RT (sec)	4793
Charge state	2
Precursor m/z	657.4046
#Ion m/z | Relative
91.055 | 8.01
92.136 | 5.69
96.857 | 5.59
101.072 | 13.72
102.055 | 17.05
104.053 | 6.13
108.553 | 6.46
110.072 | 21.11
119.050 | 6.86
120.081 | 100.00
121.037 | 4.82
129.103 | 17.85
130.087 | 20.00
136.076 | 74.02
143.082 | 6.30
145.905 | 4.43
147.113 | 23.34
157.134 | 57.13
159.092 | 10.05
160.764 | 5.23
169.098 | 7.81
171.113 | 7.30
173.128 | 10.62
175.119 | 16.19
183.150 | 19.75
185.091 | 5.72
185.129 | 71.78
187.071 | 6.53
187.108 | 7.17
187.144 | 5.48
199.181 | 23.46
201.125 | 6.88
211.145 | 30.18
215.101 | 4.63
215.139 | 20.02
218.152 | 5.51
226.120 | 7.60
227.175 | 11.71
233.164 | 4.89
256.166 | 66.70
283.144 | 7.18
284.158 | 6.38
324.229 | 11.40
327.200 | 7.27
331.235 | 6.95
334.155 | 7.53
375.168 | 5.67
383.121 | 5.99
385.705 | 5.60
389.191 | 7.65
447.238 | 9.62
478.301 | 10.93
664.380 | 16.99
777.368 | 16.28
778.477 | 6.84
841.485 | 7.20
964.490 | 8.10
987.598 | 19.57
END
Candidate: ALAAPIIWFIAK
Certainty: 0.99
Mods: none; Elemental formula: C67H104N14O13; Precursor mass error: +3.0 ppm; Intensity explained: 62%; Cleavages seen: 8 of 11; Neutral mass: 1312.795 Da
Ion assignments:
  120.081 F immonium
  129.103 y1-H2O
  130.087 y1-NH3
  143.082 int. AA
  147.113 y1
  157.134 a2
  159.092 W immonium
  169.098 int. AP
  183.150 int. PI-CO
  185.129 b2
  199.181 int. II-CO
  201.125 y2-NH3
  211.145 int. PI
  218.152 y2
  227.175 int. II
  256.166 b3
  324.229 int. PII
  327.200 b4
  331.235 y3
  334.155 int. WF
  447.238 int. IWF
  478.301 y4
  664.380 y5
  987.598 y8

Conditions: Protease for the digest: trypsin. Precursor fragmentation: HCD.